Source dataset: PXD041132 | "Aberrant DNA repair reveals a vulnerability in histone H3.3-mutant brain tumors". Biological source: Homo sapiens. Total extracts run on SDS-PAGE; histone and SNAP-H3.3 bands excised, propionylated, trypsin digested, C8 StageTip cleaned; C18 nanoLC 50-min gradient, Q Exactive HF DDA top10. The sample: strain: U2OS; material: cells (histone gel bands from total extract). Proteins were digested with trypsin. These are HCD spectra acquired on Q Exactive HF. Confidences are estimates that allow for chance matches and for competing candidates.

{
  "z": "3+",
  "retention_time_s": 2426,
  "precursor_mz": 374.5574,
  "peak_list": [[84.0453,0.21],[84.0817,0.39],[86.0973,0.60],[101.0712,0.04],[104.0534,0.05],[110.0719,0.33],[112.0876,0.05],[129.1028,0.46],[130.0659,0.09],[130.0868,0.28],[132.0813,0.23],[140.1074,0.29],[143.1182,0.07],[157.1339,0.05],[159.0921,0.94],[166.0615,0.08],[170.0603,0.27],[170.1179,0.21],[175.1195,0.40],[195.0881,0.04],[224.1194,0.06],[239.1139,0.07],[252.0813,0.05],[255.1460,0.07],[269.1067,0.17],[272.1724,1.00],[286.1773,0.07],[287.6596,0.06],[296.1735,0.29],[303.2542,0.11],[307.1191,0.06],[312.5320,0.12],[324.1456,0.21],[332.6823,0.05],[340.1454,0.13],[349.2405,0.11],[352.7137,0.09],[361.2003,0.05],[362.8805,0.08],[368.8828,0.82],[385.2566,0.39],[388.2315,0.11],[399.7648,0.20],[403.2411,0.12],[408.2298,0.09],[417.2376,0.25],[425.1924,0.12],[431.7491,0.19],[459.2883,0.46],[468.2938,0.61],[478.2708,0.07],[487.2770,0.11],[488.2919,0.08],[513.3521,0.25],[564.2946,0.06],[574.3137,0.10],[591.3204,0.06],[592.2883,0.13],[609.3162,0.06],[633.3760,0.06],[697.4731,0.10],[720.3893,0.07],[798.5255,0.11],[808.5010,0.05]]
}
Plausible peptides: {"WHTK(+56.03)KLPR": 0.90}
Molecular formula: C53H84N16O11
Calculated mass: 1120.6505 Da
Precursor error: -0.2 ppm
Cleavages seen: 7 of 7
Observed mass: 1120.650 Da
Ion assignments:
* 84.0817 = immonium K-NH3
* 86.0973 = immonium L/I
* 110.0719 = immonium H
* 112.0876 = immonium R-NH3
* 159.0921 = immonium W
* 175.1195 = y1
* 239.1139 = internal HT
* 255.1460 = y2-NH3
* 272.1724 = y2
* 286.1773 = internal TK(+56.03)
* 312.5320 = y7+++
* 324.1456 = b2
* 349.2405 = y5++
* 368.8828 = prec-NH3+++
* 385.2566 = y3
* 399.7648 = y6++
* 417.2376 = b6-NH3++
* 425.1924 = b3
* 459.2883 = y7-H2O++
* 468.2938 = y7++
* 513.3521 = y4
* 592.2883 = b4-NH3
* 609.3162 = b4
* 697.4731 = y5
* 720.3893 = b5-NH3
* 798.5255 = y6